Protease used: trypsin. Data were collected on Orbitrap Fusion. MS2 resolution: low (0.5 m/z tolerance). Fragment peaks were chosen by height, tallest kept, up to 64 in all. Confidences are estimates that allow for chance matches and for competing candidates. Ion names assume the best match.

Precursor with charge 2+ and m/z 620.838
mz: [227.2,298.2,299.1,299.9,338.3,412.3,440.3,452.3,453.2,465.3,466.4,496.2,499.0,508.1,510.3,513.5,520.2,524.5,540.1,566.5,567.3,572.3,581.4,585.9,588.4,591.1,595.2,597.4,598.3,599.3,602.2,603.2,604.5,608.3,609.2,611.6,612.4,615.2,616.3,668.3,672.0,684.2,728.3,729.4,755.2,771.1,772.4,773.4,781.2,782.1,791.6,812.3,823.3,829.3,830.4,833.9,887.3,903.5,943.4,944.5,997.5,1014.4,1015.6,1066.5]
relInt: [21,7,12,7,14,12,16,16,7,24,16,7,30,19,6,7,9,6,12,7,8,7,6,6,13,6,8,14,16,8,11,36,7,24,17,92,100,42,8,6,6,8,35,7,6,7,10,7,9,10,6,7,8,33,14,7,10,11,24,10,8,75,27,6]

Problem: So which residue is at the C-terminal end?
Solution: R = arginine.

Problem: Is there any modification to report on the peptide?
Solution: None to report.

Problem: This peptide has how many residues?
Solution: Length: 10 residues.

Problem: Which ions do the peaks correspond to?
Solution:
338.3  y2 +YR
452.3  y3 +N
615.2  y4 +Y
728.3  y5 +L
829.3  y6 +T
943.4  y7 +N
1014.4  y8 +A
227.2  b2 +LL
298.2  b3 +A
412.3  b4 +N
903.5  b8
1066.5  b9 +Y
812.3  y6-NH3
496.2  b5-NH3
608.3  b6-H2O
772.4  b7-NH3
598.3  a6 or y4-NH3
611.6  p-H2O²⁺
616.3  y4 iso1
729.4  y5 iso1
830.4  y6 iso1
944.5  y7 iso1
1015.6  y8 iso1

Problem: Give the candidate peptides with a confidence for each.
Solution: LLANTLYNYR
P(correct): 99%

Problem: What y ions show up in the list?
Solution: y2, y3, y4, y5, y6, y7 and y8.